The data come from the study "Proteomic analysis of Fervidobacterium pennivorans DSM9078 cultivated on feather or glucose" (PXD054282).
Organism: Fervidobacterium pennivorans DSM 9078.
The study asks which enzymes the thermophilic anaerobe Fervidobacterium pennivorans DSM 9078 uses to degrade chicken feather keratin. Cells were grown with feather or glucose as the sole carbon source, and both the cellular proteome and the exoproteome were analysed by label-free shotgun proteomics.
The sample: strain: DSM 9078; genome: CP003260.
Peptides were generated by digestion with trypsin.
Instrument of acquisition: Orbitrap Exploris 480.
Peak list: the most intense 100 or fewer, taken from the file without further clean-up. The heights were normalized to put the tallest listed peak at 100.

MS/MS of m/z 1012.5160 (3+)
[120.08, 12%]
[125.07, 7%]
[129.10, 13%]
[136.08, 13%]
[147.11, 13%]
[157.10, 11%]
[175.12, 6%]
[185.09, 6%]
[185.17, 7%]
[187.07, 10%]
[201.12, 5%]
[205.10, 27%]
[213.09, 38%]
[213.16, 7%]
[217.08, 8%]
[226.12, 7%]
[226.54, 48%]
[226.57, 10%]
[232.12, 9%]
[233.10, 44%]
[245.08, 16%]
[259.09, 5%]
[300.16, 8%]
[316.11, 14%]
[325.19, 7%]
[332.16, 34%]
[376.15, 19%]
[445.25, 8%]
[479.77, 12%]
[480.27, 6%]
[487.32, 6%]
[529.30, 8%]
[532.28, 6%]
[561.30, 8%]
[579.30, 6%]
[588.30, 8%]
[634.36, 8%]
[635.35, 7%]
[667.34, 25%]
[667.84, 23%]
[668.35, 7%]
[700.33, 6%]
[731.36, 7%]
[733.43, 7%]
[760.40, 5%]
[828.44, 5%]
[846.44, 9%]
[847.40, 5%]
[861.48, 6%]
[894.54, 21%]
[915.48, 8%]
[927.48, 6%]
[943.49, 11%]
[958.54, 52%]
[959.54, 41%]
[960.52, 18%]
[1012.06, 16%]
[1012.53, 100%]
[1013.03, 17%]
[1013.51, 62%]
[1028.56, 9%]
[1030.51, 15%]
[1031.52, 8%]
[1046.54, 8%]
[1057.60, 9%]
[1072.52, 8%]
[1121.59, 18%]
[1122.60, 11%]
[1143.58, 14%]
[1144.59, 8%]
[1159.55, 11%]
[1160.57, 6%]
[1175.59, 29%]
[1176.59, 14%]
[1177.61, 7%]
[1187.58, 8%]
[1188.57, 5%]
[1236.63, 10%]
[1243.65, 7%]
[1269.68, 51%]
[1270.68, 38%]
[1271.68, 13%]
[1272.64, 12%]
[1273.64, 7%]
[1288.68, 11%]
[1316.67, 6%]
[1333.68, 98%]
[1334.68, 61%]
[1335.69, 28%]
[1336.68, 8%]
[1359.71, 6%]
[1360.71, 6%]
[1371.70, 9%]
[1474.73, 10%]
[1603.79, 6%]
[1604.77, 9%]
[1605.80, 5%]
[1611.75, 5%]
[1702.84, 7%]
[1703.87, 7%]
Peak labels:
* 129.10 = y1-H2O+
* 136.08 = immonium Y
* 147.11 = y1+
* 185.09 = int(PD-CO)
* 185.17 = int(VL-CO)
* 187.07 = int(AD)
* 201.12 = int(LS)
* 205.10 = a2+
* 213.09 = int(PD)
* 213.16 = int(VL)
* 217.08 = int(SE)
* 226.12 = int(PQ)
* 233.10 = b2+
* 245.08 = int(DE)
* 300.16 = int(LAD)
* 316.11 = int(ADE)
* 325.19 = int(PQV)
* 332.16 = b3+
* 376.15 = int(PDY)
* 445.25 = b4+
* 479.77 = y8++
* 480.27 = y8++ isotope
* 487.32 = y4+
* 529.30 = y9-CH4SO++
* 532.28 = b5+
* 561.30 = y9++
* 579.30 = b11-H2O++
* 588.30 = b11++
* 634.36 = y5+
* 667.34 = y11++
* 667.84 = y11++ isotope
* 668.35 = y11++ 2nd isotope
* 700.33 = int(PDYPQV)
* 733.43 = y6+
* 846.44 = b8+
* 861.48 = y7+
* 894.54 = y8-CH4SO+
* 958.54 = y8+
* 959.54 = y8+ isotope
* 1028.56 = b10-H2O+
* 1030.51 = b19-H2O++
* 1046.54 = b10+
* 1057.60 = y9-CH4SO+
* 1121.59 = y9+
* 1122.60 = y9+ isotope
* 1175.59 = b11+
* 1176.59 = b11+ isotope
* 1236.63 = y10+
* 1269.68 = y11-CH4SO+
* 1270.68 = y11-CH4SO+ isotope
* 1271.68 = y11-CH4SO+ 2nd isotope
* 1288.68 = b12+
* 1333.68 = y11+
* 1334.68 = y11+ isotope
* 1335.69 = y11+ 2nd isotope
* 1336.68 = y11+ 3rd isotope
* 1359.71 = b13+
* 1360.71 = b13+ isotope
* 1474.73 = b14+
* 1603.79 = b15+
* 1702.84 = b16+
Putative peptide: TMVLSGKELSELADEVPDYPQVM[Oxidation]LNIK
Probability correct: 99%
Modified residues: oxidation on M23
Calculated monoisotopic mass: 3034.5243 Da
Precursor error: +0.6 ppm
Share of listed intensity explained: 67%
Cleavages seen: 20 of 26
Organism: Fervidobacterium pennivorans
Neutral mass: 3034.526 Da
Order not shown by the fragments: T1-M2, G6-E8, L9-S10, L24-I26